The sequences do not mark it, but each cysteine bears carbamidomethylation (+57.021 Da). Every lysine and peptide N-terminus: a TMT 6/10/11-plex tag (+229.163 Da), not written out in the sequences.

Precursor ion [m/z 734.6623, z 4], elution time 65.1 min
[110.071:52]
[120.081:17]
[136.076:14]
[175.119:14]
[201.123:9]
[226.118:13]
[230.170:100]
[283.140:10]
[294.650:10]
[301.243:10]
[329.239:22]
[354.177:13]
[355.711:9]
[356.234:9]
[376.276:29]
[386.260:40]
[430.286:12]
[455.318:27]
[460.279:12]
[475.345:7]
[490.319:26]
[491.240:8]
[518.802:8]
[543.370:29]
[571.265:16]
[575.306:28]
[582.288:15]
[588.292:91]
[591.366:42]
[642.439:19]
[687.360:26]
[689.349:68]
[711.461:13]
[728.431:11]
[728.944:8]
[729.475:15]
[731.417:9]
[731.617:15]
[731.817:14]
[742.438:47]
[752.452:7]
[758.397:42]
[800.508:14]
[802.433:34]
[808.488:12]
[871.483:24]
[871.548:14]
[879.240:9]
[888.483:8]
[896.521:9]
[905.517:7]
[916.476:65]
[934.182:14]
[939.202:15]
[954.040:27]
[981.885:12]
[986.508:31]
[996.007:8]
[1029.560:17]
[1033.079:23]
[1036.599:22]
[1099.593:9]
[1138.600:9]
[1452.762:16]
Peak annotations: 175.119 y1; 491.240 y4; 588.292 y5; 294.650 y5^2+; 687.360 y6; 758.397 y7; 871.483 y8; 986.508 y9; 1099.593 y10; 1452.762 y13; 905.517 y14^2+; 954.040 y15^2+; 329.239 b1; 460.279 b2; 575.306 b3; 689.349 b4; 802.433 b5; 916.476 b6; 1029.560 b7; 742.438 b9^2+; 1033.079 b14^2+; 571.265 y5-NH3; 301.243 a1; 888.483 a6; 226.118 internal PQ; 283.140 internal PAN; 354.177 internal PQQ; 455.318 internal PK; 582.288 internal PQQID; 808.488 internal PKPQQ; 230.170 whole tag
Proposed peptide: VMDNLNLPKPQQIDIAVPANMR
Conf.: 0.99
Could also be: nothing close
Mods: only the fixed ones
Monoisotopic mass: 2934.6189 Da
Matched intensity: 61%
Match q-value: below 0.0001
Taxon: Mus musculus
Residues whose order the peaks leave open: P10-Q12, A19-M21
Probably mixed in: VTLVSAAPEKLICEMKVEEQHTNK (5+, m/z 735.02): 376.276 y1; 430.286 b2; 490.319 y2; 543.370 b3; 591.366 y3; 642.439 b4; 729.475 b5; 800.508 b6; 871.548 b7

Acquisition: The sample was sourced from Mus musculus. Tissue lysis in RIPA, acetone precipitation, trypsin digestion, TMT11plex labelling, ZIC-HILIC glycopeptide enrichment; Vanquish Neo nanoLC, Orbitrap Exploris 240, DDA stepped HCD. Proteins were proteolysed with trypsin. Peptides were fragmented with HCD and the spectra were recorded on Orbitrap Exploris 240.